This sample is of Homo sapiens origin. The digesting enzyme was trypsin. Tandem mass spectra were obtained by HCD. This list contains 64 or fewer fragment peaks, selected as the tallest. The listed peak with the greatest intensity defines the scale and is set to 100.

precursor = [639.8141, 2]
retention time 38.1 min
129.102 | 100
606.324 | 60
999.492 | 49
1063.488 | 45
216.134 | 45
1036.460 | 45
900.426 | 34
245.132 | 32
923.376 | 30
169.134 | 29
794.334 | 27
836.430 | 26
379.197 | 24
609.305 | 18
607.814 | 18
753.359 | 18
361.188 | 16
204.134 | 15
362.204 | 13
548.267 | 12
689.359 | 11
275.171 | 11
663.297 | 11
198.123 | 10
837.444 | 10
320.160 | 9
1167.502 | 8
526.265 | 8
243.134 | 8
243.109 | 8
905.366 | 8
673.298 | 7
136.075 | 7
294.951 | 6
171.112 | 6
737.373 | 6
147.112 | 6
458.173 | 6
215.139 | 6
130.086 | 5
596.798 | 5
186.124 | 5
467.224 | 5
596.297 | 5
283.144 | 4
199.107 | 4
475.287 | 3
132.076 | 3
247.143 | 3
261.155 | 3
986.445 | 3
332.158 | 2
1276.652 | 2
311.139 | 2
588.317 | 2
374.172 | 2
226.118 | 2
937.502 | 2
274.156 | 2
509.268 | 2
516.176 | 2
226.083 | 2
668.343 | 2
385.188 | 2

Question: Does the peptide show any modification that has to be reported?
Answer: Yes - oxidation on M5.

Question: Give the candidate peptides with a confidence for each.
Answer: SKYFM[+15.9949]PFSAGK [confident, 99%]

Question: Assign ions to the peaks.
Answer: 147.112 y1 | 204.134 y2 | 275.171 y3 | 362.204 y4 | 509.268 y5 | 606.324 y6 | 753.359 y7 | 900.426 y8 | 1063.488 y9 | 596.297 y10²⁺ | 216.134 b2 | 379.197 b3 | 526.265 b4 | 673.298 b5 | 129.102 y1-H2O | 130.086 y1-NH3 | 186.124 y2-H2O | 588.317 y6-H2O | 689.359 y7-CH4SO | 836.430 y8-CH4SO | 999.492 y9-CH4SO | 198.123 b2-H2O | 199.107 b2-NH3 | 361.188 b3-H2O | 609.305 b5-CH4SO | 986.445 b8-H2O | 607.814 precursor-CH4SO²⁺ | 332.158 int. PFS | 458.173 int. YFM[+15.9949] | 136.075 immonium Y | 596.798 y10²⁺ 13C